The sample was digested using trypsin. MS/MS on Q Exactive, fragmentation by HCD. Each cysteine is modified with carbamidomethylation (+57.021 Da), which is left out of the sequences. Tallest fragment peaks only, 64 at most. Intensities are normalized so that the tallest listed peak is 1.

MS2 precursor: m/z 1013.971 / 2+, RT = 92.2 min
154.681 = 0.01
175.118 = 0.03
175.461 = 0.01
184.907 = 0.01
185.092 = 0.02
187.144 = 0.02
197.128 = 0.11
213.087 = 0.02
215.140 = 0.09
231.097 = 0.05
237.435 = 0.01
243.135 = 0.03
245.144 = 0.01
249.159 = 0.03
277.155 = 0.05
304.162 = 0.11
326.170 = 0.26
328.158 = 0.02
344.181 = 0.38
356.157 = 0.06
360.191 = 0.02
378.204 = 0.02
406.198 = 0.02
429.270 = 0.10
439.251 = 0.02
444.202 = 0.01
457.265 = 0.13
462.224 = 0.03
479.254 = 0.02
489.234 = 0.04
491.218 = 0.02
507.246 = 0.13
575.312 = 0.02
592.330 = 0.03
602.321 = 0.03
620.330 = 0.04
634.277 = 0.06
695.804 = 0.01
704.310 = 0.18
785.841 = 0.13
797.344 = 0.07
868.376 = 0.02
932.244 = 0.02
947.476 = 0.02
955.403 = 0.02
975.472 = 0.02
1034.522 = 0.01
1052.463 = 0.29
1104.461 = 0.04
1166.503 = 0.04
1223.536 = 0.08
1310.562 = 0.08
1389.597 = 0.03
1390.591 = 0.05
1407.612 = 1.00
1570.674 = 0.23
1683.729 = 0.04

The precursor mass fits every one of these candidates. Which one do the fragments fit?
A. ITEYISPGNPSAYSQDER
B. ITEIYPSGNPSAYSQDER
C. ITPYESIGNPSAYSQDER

B, peptide ITEIYPSGNPSAYSQDER. Match counts for b and y ions: 17 for A, 19 for B and 11 for C.

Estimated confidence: 99%
Fragment ions:
- y1, 175.118
- internal PS, 185.092
- a2, 187.144
- b2-H2O, 197.128
- internal TE-H2O, 213.087
- b2, 215.140
- internal TE, 231.097
- internal EI, 243.135
- internal IY-CO, 249.159
- internal IY, 277.155
- y2, 304.162
- b3-H2O, 326.170
- b3, 344.181
- internal PSGN, 356.157
- internal EIY, 406.198
- a4, 429.270
- b4-H2O, 439.251
- b4, 457.265
- internal TEIY, 507.246
- a5, 592.330
- b5-H2O, 602.321
- b5, 620.330
- y5, 634.277
- y13-NH3++, 695.804
- y13++, 704.310
- y14++, 785.841
- y6, 797.344
- y7, 868.376
- a9, 947.476
- y8, 955.403
- b9, 975.472
- y9, 1052.463
- y10, 1166.503
- y11, 1223.536
- y12, 1310.562
- y13-H2O, 1389.597
- y13-NH3, 1390.591
- y13, 1407.612
- y14, 1570.674